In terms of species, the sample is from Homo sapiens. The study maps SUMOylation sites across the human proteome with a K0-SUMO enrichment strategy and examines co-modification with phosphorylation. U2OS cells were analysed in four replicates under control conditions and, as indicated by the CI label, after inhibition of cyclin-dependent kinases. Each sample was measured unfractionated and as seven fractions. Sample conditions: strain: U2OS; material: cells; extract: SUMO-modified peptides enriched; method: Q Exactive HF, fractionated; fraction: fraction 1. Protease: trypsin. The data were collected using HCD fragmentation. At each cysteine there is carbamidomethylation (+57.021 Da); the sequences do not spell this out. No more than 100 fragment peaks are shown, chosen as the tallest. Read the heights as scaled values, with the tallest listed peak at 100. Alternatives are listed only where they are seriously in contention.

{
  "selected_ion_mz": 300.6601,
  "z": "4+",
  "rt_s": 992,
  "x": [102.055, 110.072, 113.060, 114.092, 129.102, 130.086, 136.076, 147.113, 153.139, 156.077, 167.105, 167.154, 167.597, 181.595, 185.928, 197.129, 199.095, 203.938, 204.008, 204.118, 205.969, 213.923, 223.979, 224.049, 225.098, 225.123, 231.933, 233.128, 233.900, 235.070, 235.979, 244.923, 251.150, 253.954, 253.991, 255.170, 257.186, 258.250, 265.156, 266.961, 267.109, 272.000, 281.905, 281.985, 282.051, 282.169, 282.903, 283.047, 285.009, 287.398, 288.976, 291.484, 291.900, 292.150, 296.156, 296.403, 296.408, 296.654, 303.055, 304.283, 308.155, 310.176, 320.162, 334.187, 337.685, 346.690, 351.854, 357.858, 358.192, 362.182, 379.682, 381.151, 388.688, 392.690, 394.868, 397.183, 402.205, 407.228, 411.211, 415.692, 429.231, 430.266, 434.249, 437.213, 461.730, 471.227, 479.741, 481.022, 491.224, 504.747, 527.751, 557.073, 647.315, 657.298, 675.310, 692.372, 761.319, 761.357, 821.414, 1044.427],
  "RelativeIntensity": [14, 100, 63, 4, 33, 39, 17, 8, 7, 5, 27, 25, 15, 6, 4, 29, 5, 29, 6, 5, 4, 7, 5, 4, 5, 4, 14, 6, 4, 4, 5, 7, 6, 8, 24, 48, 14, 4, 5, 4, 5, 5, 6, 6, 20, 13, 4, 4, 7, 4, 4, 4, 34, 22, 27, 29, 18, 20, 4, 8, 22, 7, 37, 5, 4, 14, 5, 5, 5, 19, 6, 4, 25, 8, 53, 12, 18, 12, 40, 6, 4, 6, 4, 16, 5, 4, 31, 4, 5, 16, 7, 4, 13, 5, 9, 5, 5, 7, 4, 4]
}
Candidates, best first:
1) QLHEERPYK - 99%
Modifications: none; Calculated mass: 1198.6095 Da; Error: +1.5 ppm; Bonds covered: 8 of 8; Precursor neutral mass: 1198.611 Da; Order not fixed by the main ion series: none
Assigned peaks: 147.11 y1+ | 310.18 y2+ | 407.23 y3+ | 204.12 y3++ | 282.17 y4++ | 692.37 y5+ | 346.69 y5++ | 821.41 y6+ | 411.21 y6++ | 479.74 y7++ | 320.16 y7+++ | 357.86 y8+++ | 129.10 y1-H2O+ | 130.09 y1-NH3+ | 337.69 y5-H2O++ | 402.21 y6-H2O++ | 471.23 y7-NH3++ | 225.12 b2-NH3+ | 362.18 b3-NH3+ | 181.60 b3-NH3++ | 491.22 b4-NH3+ | 388.69 b6-NH3++ | 437.21 b7-NH3++ | 296.16 parent-H2O++++ | 296.40 parent-NH3++++ | 102.06 imm. E | 110.07 imm. H | 136.08 imm. Y | 296.41 parent-H2O++++ isotope | 296.65 parent-NH3++++ isotope | 358.19 y8+++ isotope